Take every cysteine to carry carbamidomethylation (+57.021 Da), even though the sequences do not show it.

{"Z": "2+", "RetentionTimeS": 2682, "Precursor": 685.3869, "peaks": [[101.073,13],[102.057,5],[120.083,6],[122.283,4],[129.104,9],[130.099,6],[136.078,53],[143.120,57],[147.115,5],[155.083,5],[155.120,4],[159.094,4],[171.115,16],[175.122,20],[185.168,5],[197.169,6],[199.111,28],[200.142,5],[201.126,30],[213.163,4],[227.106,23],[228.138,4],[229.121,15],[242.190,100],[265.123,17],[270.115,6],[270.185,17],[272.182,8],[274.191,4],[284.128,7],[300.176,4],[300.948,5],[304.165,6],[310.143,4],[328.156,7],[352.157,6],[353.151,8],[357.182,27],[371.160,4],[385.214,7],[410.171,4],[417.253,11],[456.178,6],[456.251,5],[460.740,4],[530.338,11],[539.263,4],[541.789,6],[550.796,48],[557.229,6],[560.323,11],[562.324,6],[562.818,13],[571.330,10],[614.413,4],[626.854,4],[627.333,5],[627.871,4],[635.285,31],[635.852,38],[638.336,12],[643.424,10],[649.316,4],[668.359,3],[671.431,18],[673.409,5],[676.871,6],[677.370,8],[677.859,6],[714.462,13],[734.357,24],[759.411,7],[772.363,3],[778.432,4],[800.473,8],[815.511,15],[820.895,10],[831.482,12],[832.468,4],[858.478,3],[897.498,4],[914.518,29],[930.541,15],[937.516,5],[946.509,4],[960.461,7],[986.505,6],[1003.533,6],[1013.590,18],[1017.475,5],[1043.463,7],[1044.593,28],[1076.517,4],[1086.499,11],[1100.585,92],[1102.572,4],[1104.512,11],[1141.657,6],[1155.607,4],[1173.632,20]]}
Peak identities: 201.126 is a2, 914.518 is y8, 357.182 is b3, 175.122 is y1, 1013.590 is y9, 671.431 is y6, 229.121 is b2, 101.073 is imm Q, 562.818 is y10-NH3^2+, 571.330 is y10^2+, 677.370 is p-NH3^2+ M+1, 800.473 is y7, 1141.657 is y10, 562.324 is y10-H2O^2+, 676.871 is p-NH3^2+, 102.057 is imm E, 456.251 is b4, 897.498 is y8-NH3, 614.413 is y5, 627.871 is y11^2+
Shortlist:
#1 DIQVNEGPTLKR, probability 0.99
Modified residues: none
Elemental formula: C58H100N18O20
Calculated monoisotopic mass: 1368.7361 Da
Error: +16.9 ppm
Bonds covered: 8 of 11
Precursor neutral mass: 1368.759 Da

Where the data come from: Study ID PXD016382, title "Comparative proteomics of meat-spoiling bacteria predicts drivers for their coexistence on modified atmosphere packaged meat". The sample: material: bacterial cells; medium: meat simulation medium; time: exponential growth phase. Digestion was done with trypsin. Mass spectrometer Q Exactive HF-X, fragmentation HCD.